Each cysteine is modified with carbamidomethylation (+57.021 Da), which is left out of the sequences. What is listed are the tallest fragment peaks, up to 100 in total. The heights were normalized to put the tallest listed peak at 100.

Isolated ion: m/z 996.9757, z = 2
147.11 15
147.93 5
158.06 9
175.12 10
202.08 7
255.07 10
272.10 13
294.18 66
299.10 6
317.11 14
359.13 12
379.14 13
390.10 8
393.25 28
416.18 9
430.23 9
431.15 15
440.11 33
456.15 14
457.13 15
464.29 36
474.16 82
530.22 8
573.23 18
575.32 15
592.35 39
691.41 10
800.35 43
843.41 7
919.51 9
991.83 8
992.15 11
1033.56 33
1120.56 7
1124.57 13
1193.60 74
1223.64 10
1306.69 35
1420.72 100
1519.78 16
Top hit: [Carbamyl]-NNSDVNLCNDLVQAVFK, probability 0.85 / other, probability 0.15
Modifications: carbamylation on the N-terminus
Formula: C83H133N25O30S
Precursor error: -0.1 ppm
Share of listed intensity explained: 81%
Backbone bonds with an ion: 14 of 16
Measured neutral mass: 1991.937 Da
Order taken from the database: N9-L11
Explained peaks:
* 147.11 = y1
* 158.06 = b1
* 202.08 = internal-NS
* 255.07 = b2-NH3
* 272.10 = b2
* 294.18 = y2
* 299.10 = internal-NSD-H2O
* 317.11 = internal-NSD
* 359.13 = b3
* 393.25 = y3
* 416.18 = internal-NSDV
* 456.15 = b4-H2O
* 457.13 = b4-NH3
* 464.29 = y4
* 474.16 = b4
* 573.23 = b5
* 575.32 = y5-NH3
* 592.35 = y5
* 691.41 = y6
* 800.35 = b7
* 1033.56 = y9
* 1193.60 = y10
* 1306.69 = y11
* 1420.72 = y12
* 1519.78 = y13

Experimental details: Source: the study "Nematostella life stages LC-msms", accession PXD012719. Sample from Nematostella vectensis. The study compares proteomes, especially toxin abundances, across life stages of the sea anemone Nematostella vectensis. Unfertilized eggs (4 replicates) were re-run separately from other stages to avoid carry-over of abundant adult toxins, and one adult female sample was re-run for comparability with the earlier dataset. Protease for the digest: trypsin. The instrument in this experiment was Q Exactive. Fragment peaks have been charge-reduced to 1+ wherever their charge could be determined.